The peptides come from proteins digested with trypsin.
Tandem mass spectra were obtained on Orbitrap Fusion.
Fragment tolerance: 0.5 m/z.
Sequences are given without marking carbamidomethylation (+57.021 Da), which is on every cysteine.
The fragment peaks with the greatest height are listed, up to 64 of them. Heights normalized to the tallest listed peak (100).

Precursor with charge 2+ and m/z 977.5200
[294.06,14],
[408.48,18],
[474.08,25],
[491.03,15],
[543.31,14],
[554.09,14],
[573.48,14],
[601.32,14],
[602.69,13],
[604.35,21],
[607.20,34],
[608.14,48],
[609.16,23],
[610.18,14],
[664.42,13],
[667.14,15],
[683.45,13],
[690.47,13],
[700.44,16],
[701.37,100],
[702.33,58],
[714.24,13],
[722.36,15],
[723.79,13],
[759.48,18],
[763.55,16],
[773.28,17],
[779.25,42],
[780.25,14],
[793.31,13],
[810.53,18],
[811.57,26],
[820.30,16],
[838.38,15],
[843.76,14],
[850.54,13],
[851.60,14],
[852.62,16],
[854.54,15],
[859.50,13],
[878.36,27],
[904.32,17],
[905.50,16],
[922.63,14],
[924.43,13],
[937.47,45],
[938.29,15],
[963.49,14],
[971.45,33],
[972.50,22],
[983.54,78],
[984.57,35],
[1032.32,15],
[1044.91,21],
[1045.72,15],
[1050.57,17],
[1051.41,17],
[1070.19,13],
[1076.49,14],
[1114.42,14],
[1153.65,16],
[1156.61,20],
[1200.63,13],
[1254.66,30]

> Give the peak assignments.
y2 +FK	294.06
y5 +PVN	604.35
y6 +P	701.37
y9 +PGQ	983.54
y11 +GL	1153.65
y12 +T	1254.66
b5	601.32
b6 +V	700.44
b9 +TGL	971.45
b10-H2O	1050.57
y6-H2O or b6-NH3	683.45
y6+i	702.33
b9+i	972.50
y9+i	984.57

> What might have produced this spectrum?
KEDDLVTGLPGQPPVNFK
Assignment confidence: 99%

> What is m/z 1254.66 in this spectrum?
m/z: 1254.66 | Ion: y12 | Description: the last 12 residues (TGLPGQPPVNFK), charge 1+